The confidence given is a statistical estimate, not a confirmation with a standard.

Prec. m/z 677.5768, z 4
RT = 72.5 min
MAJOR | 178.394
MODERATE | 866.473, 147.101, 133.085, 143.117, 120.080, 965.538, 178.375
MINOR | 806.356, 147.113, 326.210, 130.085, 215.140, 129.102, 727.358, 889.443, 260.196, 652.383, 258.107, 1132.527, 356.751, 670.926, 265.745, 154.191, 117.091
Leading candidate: [Carbamidomethyl]-LVRPEVDVMC[Carbamidomethyl]TAFHDNEETFLK (long shot, 30%) / another sequence or form (likely, 70%)
Neutral mass: 2706.278 Da
Peak assignments: imm F at 120.080, y1-H2O at 129.102, y1-NH3 at 130.085, a1 at 143.117, y1 at 147.113, y2 at 260.196, b5 at 652.383, y13(2+) at 806.356, b7 at 866.473, b8 at 965.538, y9 at 1132.527

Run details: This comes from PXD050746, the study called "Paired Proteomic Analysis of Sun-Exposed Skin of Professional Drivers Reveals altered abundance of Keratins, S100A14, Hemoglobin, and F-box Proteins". This one is from Homo sapiens. Sample details: material: facial skin (microdermabrasion sample). The enzyme used for digestion was trypsin. The fragmentation method was HCD, and the measurements were made on Orbitrap Fusion Lumos.